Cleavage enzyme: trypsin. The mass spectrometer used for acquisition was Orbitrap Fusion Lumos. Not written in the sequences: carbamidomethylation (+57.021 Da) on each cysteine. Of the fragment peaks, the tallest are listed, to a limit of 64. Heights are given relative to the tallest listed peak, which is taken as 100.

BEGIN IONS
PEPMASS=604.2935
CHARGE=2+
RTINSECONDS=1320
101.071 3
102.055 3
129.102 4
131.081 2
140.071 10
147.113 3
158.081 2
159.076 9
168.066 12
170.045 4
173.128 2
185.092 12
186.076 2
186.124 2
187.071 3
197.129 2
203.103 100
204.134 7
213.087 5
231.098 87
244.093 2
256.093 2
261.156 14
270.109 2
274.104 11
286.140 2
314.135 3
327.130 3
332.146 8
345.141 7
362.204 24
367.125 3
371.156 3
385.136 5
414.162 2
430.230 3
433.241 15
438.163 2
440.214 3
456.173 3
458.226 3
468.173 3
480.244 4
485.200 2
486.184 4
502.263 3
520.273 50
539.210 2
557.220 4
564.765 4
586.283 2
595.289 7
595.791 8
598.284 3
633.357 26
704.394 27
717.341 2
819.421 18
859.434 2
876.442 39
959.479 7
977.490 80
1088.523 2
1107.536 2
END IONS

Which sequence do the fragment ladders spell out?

With m/z 604.2935 and charge 2+, the precursor has a neutral mass of 1206.572 Da.

Take water plus a proton (19.018) as the start and read the y series from the C-terminus:
y1 147.113: +128.095 = K
y2 204.134: +57.021 = G
y3 261.156: +57.022 = G
y4 362.204: +101.048 = T
y5 433.241: +71.037 = A
y6 520.273: +87.032 = S
y7 633.357: +113.084 = L/I
y8 704.394: +71.037 = A
y9 819.421: +115.027 = D
y10 876.442: +57.021 = G
y11 977.490: +101.048 = T
From the last y ion up to MH+: 230.09 = a gap that may be E + T, or M + V (this step gives no order)

Starting from a proton (1.007), the b series reads from the N-terminus:
b2 231.098: +230.091 = a gap that may be E + T, or M + V (this step gives no order)
b3 332.146: +101.048 = T

The steps fix {230.091}TGDALSATGGK, where a mass stands for residues that they leave open. Mass does not tell L from I, so L stands for either.

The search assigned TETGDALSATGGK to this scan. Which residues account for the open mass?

230.091: TE, 230.090 by calculation
The peptide's calculated mass is 1206.573 Da.

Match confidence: 99%
Labelled peaks:
  147.113 y1
  204.134 y2
  261.156 y3
  362.204 y4
  433.241 y5
  520.273 y6
  633.357 y7
  704.394 y8
  819.421 y9
  876.442 y10
  977.490 y11
  231.098 b2
  332.146 b3
  129.102 y1-18
  186.124 y2-18
  502.263 y6-18
  959.479 y11-18
  480.244 y11-18(2+)
  1088.523 y12-18
  213.087 b2-18
  314.135 b3-18
  371.156 b4-18
  486.184 b5-18
  557.220 b6-18
  203.103 a2
  595.289 precursor-18(2+)
  131.081 int. TG-28
  159.076 int. TG
  187.071 int. DA
  244.093 int. GDA
  256.093 int. TGD-18
  274.104 int. TGD
  345.141 int. TGDA
  102.055 imm. E
  595.791 precursor-18(2+) iso1